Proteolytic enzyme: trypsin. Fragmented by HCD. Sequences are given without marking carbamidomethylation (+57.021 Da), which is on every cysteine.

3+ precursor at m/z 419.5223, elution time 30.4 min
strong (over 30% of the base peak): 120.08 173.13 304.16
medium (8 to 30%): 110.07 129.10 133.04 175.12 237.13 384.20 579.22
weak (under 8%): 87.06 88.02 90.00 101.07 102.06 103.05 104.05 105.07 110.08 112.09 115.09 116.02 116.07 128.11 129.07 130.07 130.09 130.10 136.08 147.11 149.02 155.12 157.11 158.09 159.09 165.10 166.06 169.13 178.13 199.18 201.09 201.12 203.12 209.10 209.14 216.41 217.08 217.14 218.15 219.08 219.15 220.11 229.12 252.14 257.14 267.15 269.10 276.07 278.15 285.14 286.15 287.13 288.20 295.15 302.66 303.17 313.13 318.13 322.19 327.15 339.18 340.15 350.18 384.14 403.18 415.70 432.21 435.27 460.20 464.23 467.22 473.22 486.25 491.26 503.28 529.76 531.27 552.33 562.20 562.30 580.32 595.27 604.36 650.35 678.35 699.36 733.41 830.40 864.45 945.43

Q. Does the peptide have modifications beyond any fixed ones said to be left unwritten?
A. No, nothing to report.

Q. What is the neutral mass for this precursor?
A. Multiplying (m/z − 1.00728) by 3 gives a neutral mass of 1255.545 Da.

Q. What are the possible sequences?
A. VHFFFCDER
Chance of being right: 99%

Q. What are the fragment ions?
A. 175.12 y1 +R | 304.16 y2 +E | 579.22 y4 +CD | 237.13 b2 +VH | 384.20 b3 +F | 531.27 b4 +F | 157.11 y1-H2O | 158.09 y1-NH3 | 286.15 y2-H2O | 287.13 y2-NH3 | 562.20 y4-NH3 | 209.14 a2 | 503.28 a4 | 257.14 internal HF-CO | 276.07 internal CD | 285.14 internal HF | 432.21 internal HFF | 102.06 immonium E | 110.07 immonium H | 112.09 immonium R-NH3 | 120.08 immonium F | 133.04 immonium C(cam)

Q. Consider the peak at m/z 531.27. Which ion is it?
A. The peak at m/z 531.27 comes from b4, that is, the first 4 residues (VHFF), charge 1+.

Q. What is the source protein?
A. 6-phosphogluconolactonase (EmuJ_000445200, A0A068Y4K6), residues 63 to 71.

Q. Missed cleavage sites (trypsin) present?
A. It has none.